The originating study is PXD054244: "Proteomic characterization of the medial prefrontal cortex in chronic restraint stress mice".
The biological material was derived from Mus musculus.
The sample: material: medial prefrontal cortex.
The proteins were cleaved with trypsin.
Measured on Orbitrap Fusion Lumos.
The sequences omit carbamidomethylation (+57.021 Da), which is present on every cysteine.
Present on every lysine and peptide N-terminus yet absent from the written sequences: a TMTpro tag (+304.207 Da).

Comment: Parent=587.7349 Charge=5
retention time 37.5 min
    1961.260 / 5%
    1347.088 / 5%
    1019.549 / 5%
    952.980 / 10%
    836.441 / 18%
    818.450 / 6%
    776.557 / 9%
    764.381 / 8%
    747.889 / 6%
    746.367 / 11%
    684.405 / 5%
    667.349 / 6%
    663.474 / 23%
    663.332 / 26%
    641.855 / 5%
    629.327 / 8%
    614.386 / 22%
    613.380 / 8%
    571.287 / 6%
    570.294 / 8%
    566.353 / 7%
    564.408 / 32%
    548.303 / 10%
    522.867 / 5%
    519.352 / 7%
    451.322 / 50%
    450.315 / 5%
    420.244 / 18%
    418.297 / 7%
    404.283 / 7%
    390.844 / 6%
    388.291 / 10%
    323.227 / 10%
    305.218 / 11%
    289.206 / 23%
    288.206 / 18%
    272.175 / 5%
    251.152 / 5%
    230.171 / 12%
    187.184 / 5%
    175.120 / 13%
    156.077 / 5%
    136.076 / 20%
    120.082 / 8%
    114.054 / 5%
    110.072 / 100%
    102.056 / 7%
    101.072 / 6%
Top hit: DQDTLSQHGIHDGLTVHLVIK 90%
PTMs: only the fixed ones; Elemental formula: C117[13C]14H214N32[15N]4O39; Theoretical neutral mass: 2933.6220 Da; Cleavages seen: 8 of 20; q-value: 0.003; Neutral mass: 2933.638 Da
Fragment assignments: 101.072 is imm. Q; 110.072 is imm. H; 251.152 is int(IH); 305.218 is whole tag; 420.244 is b1; 451.322 is y1; 548.303 is b2; 564.408 is y2; 663.332 is b3; 663.474 is y3; 746.367 is b4-H2O; 764.381 is b4; 776.557 is y4; 952.980 is b15-H2O^2